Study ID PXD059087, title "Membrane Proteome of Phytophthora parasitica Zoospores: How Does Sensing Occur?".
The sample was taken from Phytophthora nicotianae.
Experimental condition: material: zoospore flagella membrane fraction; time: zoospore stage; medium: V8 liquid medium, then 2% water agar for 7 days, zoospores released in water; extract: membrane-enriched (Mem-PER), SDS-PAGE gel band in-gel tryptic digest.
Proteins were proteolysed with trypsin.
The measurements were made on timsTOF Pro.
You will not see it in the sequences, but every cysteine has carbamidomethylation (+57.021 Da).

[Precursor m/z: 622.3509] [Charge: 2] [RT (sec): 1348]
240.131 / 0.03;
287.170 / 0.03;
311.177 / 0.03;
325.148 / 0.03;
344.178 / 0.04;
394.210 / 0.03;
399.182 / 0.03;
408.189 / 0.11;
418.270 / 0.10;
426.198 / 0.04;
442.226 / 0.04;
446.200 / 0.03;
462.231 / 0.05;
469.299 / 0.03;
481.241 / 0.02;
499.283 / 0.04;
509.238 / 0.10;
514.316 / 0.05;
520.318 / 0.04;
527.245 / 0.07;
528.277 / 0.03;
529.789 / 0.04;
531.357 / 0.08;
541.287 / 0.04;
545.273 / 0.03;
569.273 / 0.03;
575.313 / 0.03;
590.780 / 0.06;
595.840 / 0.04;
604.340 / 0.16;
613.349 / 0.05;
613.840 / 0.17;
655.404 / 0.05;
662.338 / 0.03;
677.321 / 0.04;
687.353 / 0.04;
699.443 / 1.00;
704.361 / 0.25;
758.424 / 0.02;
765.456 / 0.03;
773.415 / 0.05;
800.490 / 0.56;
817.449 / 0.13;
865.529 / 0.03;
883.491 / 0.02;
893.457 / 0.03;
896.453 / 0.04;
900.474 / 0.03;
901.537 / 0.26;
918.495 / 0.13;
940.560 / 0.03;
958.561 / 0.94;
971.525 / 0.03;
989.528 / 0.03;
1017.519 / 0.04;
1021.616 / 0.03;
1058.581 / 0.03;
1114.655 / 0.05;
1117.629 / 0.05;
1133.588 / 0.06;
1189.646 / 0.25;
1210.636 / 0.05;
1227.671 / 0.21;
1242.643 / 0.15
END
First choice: EGVGTTPAILGTK
Probability: 0.99
Runners-up: none found
Precursor error: +4.2 ppm | Matched intensity: 54% | Bonds covered: 7 of 12 | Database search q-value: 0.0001 | Order not shown by the fragments: G2-V3, P7-A8, L10-K13
Fragment matches: y4+ 418.270; y5+ 531.357; y7+ 699.443; y8+ 800.490; y9+ 901.537; y10+ 958.561; y12+ 1114.655; y3-H2O+ 287.170; y10-H2O+ 940.560; y11-H2O++ 520.318; b4-H2O+ 325.148; b5-H2O+ 426.198; b6-H2O+ 527.245; precursor-H2O++ 613.349; precursor-NH3++ 613.840